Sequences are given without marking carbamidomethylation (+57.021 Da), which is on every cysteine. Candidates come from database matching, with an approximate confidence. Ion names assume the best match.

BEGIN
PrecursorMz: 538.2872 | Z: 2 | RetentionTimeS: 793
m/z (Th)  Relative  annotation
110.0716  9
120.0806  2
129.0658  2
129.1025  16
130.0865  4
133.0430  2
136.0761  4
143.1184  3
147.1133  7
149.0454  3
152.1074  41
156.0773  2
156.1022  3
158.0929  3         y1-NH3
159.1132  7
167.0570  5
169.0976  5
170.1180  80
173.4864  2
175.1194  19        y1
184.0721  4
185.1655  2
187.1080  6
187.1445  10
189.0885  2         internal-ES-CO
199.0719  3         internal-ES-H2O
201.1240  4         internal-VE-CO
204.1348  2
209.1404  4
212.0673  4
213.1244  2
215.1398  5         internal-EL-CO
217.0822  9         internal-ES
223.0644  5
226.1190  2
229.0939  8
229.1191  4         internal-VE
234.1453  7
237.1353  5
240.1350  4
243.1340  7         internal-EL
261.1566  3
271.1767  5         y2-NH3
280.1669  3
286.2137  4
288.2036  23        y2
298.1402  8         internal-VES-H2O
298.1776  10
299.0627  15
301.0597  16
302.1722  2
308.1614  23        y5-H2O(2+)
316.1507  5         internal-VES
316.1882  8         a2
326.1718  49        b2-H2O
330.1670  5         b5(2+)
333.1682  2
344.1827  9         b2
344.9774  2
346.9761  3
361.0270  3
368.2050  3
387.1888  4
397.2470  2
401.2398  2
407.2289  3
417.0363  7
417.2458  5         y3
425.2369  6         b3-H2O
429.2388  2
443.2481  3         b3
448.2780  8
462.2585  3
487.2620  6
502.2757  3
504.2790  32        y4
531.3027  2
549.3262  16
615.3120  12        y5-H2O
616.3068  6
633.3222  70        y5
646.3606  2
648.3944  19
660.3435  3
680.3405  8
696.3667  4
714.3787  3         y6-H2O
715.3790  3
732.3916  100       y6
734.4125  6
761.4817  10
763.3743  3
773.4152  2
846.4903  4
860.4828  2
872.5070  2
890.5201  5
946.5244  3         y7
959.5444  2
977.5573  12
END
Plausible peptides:
* EK(+86.04)VESELR (90%)
Modified residues: hydroxyisobutyrylation on K2 | Calculated mass: 1074.5557 Da | Explained intensity: 47% | Bond coverage: 7 of 7 | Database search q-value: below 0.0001 | Residues whose order the peaks leave open: none

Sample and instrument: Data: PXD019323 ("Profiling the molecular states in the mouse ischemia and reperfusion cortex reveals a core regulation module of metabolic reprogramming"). The biological material was derived from Mus musculus. Proteins were subjected to digestion with trypsin. Instrument and fragmentation method: Q Exactive Plus, HCD.